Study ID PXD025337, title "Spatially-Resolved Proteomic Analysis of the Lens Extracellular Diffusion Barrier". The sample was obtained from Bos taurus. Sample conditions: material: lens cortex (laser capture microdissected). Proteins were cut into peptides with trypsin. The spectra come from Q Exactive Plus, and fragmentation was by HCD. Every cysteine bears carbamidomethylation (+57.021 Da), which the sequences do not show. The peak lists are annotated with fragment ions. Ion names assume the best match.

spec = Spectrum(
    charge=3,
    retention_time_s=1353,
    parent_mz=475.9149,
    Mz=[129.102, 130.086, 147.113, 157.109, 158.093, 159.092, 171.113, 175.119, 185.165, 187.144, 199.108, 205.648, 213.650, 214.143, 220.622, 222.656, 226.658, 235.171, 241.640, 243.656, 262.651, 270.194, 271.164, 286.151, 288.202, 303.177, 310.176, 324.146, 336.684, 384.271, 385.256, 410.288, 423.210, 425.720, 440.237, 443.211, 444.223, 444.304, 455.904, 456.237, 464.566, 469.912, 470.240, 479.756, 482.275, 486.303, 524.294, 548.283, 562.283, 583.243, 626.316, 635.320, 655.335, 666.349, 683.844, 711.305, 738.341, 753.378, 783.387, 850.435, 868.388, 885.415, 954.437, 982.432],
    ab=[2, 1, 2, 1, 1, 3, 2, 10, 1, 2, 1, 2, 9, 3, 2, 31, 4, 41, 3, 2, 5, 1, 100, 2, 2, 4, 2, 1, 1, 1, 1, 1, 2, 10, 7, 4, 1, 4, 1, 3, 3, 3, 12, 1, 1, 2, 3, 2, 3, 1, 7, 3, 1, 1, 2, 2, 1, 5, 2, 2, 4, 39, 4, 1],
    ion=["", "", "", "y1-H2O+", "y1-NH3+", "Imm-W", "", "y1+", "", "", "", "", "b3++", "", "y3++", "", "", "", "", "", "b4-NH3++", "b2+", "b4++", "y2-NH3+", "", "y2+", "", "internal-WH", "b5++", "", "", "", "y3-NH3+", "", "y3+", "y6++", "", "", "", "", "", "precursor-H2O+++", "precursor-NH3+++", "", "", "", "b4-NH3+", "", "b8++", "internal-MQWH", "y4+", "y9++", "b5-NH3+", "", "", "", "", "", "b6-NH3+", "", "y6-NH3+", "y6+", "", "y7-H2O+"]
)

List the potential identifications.
RIRDMQWHQR
Conf.: 99%

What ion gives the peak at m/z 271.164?
The annotation at m/z 271.164 is b4++, which stands for the first 4 residues (RIRD), charge 2+.

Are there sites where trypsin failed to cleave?
No cut occurred after R1 and R3, so the count is 2.

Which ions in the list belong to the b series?
b2, b3, b4, b5 and b8.

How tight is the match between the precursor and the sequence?
Calc. m/z 475.9142, error +1.5 ppm.